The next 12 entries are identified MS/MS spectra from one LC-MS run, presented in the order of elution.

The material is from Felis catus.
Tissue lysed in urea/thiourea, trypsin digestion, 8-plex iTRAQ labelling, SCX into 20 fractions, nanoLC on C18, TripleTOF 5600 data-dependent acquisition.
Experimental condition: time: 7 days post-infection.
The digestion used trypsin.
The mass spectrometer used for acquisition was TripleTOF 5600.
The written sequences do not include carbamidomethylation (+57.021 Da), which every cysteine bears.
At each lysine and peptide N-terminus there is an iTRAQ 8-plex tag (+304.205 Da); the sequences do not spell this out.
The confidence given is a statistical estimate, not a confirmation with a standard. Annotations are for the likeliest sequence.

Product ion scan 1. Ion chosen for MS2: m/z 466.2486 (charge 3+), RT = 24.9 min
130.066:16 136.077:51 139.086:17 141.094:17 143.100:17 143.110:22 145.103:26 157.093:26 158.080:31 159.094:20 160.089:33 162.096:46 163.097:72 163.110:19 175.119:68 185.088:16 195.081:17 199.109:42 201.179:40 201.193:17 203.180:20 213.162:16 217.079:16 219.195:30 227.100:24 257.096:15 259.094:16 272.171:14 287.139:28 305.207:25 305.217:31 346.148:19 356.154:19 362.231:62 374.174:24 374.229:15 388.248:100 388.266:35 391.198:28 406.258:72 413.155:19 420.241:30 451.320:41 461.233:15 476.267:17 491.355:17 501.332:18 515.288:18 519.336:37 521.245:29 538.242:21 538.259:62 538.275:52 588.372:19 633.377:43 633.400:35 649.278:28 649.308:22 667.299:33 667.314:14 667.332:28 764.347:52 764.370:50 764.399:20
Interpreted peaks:
y1+	175.119
y2-NH3+	287.139
y3-NH3+	374.174
y3+	391.198
b1+	406.258
a2+	491.355
b2-H2O+	501.332
b2+	519.336
y4-NH3+	521.245
y4+	538.259
b3+	633.377
y5-H2O+	649.278
y5+	667.299
y6+	764.347
Putative peptide: TLNPEFSER
Reliability: secure
Not ruled out: none found

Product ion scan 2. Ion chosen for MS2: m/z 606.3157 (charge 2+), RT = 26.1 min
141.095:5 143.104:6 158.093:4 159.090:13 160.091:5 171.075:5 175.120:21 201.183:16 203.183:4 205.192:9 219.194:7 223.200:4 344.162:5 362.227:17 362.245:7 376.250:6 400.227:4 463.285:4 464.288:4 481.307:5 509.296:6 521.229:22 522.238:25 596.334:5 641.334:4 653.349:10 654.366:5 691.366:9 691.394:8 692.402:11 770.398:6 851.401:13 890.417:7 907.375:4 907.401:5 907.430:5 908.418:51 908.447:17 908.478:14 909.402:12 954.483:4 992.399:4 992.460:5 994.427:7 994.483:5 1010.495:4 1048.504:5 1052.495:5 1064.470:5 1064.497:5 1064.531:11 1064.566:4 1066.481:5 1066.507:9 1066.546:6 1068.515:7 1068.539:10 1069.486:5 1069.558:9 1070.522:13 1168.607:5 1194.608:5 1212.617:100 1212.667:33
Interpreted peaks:
y1-NH3+	158.093
Imm-W	159.090
y1+	175.120
b2+	463.285
y3+	521.229
b4+	691.394
Putative peptide: GTLDCWR
Reliability: probable
Not ruled out: none found

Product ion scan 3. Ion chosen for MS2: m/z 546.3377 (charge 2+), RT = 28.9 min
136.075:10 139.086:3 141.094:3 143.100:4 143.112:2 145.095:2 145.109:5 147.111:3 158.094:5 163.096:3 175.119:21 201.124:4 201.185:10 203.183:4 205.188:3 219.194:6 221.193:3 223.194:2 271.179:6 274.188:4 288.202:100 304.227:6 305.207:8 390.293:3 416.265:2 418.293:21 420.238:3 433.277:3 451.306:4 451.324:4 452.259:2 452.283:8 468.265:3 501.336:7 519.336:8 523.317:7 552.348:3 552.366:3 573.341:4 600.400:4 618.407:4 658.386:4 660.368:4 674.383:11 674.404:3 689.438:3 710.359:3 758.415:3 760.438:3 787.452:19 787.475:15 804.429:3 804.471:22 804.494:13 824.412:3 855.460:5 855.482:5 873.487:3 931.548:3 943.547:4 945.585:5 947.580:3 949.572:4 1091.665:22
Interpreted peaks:
y1-NH3+	158.094
y1+	175.119
internal TV	201.124
y2-NH3+	271.179
y2+	288.202
a1+	390.293
b1+	418.293
b2-H2O+	501.336
b2+	519.336
y5+	573.341
b3-H2O+	600.400
b3+	618.407
y6+	674.383
b4+	689.438
b5+	804.471
parent+	1091.665
Putative peptide: LTVADIR
Reliability: secure
Not ruled out: none found

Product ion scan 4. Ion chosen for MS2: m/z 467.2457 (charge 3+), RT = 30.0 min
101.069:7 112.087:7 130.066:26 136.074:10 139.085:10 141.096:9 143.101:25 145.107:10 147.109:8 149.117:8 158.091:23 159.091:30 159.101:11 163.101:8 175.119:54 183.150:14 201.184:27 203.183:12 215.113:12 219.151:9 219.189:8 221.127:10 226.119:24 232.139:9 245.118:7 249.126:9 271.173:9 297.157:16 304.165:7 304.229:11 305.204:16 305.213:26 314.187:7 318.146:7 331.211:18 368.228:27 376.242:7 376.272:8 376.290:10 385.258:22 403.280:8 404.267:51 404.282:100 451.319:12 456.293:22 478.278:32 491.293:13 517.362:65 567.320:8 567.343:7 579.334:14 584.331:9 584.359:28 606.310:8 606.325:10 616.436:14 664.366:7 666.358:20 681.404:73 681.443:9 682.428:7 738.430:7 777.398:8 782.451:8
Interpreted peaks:
Imm-R-NH3	112.087
y1-NH3+	158.091
Imm-W	159.091
y1+	175.119
y2-NH3+	215.113
y2+	232.139
internal FVG	304.165
tag ion	305.213
y3-NH3+	314.187
y3+	331.211
y4+	478.278
b1+	491.293
y5+	579.334
b2+	606.325
y6+	666.358
y7-NH3+	777.398
Putative peptide: WDQSTFVGR
Reliability: secure
Not ruled out: none found

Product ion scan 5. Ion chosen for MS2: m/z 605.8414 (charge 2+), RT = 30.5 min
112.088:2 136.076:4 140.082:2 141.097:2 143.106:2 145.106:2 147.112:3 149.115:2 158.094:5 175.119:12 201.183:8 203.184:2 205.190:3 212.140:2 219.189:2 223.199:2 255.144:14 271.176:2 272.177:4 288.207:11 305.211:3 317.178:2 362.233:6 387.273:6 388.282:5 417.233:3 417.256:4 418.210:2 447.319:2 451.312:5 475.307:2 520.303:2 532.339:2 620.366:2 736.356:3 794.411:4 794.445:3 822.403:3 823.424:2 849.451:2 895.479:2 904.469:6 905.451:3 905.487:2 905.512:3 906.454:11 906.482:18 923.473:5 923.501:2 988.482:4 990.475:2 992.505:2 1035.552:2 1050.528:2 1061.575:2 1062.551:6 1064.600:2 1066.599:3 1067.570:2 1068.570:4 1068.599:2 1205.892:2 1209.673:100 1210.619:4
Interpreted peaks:
Imm-R-NH3	112.088
y1-NH3+	158.094
y1+	175.119
y2-NH3+	271.176
y2+	288.207
tag ion	305.211
b1+	362.233
a2+	447.319
b3+	532.339
y6+	736.356
b5+	794.445
y7+	849.451
a6+	895.479
b6-H2O+	905.451
b6+	923.473
Putative peptide: GLGFDEIR
Reliability: secure
Not ruled out: none found

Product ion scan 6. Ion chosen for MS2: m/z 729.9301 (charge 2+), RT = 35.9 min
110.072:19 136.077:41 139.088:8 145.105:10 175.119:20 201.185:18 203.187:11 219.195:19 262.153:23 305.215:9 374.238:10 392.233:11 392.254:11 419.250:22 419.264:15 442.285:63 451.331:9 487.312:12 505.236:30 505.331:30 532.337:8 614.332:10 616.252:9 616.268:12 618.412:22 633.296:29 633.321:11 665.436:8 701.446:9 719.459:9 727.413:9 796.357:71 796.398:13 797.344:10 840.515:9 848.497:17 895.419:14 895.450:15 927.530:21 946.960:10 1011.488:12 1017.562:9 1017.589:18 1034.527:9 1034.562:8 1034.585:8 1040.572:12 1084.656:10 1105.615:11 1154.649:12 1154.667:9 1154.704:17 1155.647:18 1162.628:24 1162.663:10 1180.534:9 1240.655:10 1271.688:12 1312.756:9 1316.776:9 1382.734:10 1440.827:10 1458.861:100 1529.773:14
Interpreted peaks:
y1+	175.119
tag ion	305.215
b1+	419.250
y4+	442.285
b2+	532.337
y6+	614.332
y7+	727.413
y9+	927.530
b7+	1017.589
b9-NH3+	1154.649
parent+	1458.861
Putative peptide: NISLLGDGPLR
Reliability: secure
Not ruled out: none found

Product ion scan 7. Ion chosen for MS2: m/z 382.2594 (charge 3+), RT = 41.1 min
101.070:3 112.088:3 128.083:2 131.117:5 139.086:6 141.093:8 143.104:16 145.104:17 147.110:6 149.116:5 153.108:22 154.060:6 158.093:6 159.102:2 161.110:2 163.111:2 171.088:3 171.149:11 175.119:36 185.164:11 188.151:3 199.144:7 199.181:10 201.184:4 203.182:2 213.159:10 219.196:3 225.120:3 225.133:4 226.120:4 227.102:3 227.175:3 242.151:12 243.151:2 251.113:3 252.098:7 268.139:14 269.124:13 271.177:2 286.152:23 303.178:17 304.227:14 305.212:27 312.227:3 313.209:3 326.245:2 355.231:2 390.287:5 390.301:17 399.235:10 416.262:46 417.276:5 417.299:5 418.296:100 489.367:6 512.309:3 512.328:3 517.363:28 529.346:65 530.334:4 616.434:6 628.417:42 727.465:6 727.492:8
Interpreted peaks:
Imm-Q	101.070
Imm-R-NH3	112.088
y1-NH3+	158.093
internal VV-CO	171.149
y1+	175.119
internal VL-CO	185.164
internal VV	199.144
internal LL-CO	199.181
internal VL	213.159
internal LL	227.175
internal LQ	242.151
y2-NH3+	286.152
y2+	303.178
tag ion	305.212
internal VVL	312.227
internal VLL	326.245
a1+	390.301
y3-NH3+	399.235
y3+	416.262
b1+	418.296
a2+	489.367
b2+	517.363
y4+	529.346
b3+	616.434
y5+	628.417
Putative peptide: IVVLLQR
Reliability: secure
Not ruled out: none found

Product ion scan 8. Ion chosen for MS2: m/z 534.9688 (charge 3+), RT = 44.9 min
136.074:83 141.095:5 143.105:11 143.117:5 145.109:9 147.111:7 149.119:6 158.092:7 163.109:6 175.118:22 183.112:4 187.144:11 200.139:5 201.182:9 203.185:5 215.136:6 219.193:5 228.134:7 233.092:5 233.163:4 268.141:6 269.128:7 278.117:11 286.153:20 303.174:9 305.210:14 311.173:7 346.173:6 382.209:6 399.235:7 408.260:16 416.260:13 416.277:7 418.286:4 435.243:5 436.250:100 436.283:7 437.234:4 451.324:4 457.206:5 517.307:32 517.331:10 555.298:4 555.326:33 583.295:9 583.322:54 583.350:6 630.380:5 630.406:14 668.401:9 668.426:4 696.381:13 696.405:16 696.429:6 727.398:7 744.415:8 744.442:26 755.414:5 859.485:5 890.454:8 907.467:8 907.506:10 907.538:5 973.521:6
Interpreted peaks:
Imm-Y	136.074
y1-NH3+	158.092
y1+	175.118
internal NL-CO	200.139
internal NL	228.134
y2-NH3+	286.153
y2+	303.174
y3-NH3+	399.235
a1+	408.260
y3+	416.260
b1+	436.250
y4+	517.307
a2+	555.326
b2+	583.322
y5+	630.406
a3+	668.401
b3+	696.405
y6-NH3+	727.398
y6+	744.442
b4+	859.485
y7+	907.506
b5+	973.521
Putative peptide: MFLYNLTLQR
Reliability: secure
Not ruled out: none found

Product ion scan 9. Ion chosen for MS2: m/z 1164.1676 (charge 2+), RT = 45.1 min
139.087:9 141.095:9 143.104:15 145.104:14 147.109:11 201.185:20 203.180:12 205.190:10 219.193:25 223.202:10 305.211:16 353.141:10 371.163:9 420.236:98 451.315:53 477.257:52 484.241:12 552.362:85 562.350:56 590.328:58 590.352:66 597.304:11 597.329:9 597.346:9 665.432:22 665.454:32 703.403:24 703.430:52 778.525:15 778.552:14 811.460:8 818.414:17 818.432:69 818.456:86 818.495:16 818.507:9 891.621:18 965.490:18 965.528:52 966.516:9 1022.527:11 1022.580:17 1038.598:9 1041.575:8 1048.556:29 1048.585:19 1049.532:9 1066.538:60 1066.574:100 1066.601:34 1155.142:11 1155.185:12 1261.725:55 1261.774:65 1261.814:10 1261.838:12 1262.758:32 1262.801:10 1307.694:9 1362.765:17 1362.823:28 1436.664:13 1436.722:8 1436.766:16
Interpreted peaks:
tag ion	305.211
b1+	420.236
y1+	451.315
b2+	477.257
internal PGSEL	484.241
y2+	552.362
a3+	562.350
b3+	590.352
internal PGSELL	597.329
y3+	665.454
b4+	703.430
y4+	778.525
b5+	818.456
y5+	891.621
b6+	965.528
b7-H2O+	1048.556
b7+	1066.574
parent-H2O++	1155.185
y9+	1261.774
b10+	1307.694
y10+	1362.823
b11+	1436.722
Putative peptide: DGIIDFTPGSELLITK
Reliability: secure
Not ruled out: none found

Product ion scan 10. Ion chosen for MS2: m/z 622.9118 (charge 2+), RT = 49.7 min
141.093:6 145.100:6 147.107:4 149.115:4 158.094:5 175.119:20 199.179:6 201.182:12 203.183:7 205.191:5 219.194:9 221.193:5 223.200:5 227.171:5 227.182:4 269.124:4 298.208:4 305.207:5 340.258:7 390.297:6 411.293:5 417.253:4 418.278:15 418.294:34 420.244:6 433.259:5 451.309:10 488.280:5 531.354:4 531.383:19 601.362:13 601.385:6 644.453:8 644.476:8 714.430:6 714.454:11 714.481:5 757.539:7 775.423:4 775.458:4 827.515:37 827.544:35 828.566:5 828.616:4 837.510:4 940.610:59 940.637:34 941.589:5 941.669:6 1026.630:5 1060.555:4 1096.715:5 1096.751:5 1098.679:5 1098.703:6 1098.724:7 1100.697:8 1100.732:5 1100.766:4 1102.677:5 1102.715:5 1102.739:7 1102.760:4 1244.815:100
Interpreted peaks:
y1-NH3+	158.094
y1+	175.119
internal LIL	340.258
a1+	390.297
y3+	417.253
b1+	418.294
y4+	488.280
b2+	531.383
y5+	601.362
b3+	644.476
y6+	714.454
b4+	757.539
y7+	827.544
b6+	941.669
Putative peptide: LLILALER
Reliability: secure
Not ruled out: none found

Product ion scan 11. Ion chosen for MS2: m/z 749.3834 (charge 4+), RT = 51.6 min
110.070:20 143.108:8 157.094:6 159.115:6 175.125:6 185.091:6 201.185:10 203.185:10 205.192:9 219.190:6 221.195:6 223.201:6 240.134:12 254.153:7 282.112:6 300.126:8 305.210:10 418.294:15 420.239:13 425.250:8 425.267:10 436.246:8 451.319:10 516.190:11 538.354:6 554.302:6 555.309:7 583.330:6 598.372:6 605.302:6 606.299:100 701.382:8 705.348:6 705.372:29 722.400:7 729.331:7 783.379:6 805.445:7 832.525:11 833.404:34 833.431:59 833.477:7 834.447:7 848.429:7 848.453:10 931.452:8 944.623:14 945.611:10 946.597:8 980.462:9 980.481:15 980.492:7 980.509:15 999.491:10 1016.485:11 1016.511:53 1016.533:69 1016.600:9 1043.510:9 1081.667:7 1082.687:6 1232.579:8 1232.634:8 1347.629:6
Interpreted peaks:
Imm-H	110.070
internal PS	185.091
tag ion	305.210
b1+	420.239
y3+	425.267
internal PSDTD	516.190
y4+	554.302
b3+	606.299
y5+	701.382
b4+	705.372
internal PAFFEH	729.331
b5+	833.431
y6+	848.453
b6+	980.492
y8-NH3+	999.491
y8+	1016.533
y11+	1347.629
Putative peptide: DADVQFLASVLPSDTDPAFFEHLR
Reliability: probable
Not ruled out: none found

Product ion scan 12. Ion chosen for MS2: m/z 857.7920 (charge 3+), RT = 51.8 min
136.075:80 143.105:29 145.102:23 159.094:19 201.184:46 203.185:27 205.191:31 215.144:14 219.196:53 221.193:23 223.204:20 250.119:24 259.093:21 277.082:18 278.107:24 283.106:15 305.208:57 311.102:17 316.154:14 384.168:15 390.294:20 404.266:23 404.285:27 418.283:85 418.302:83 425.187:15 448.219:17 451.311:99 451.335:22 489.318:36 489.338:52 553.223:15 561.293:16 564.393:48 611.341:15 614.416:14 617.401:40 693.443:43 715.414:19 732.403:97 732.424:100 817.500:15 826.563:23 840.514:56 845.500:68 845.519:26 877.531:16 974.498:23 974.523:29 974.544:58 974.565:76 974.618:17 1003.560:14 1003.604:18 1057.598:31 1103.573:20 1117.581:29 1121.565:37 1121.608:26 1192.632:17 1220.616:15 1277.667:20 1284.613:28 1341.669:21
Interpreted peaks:
Imm-Y	136.075
a1+	390.294
b1+	418.302
internal YGIN	448.219
y1+	451.311
b2+	489.338
y2+	564.393
b3+	617.401
y3+	693.443
b4+	732.424
y4+	840.514
b5+	845.500
b6+	974.544
y5+	1003.560
b7-H2O+	1103.573
b7+	1121.565
b9-CH4SO+	1277.667
b9+	1341.669
Putative peptide: IAQDLEM(+15.99)YGINYFEIK
Reliability: secure
Not ruled out: none found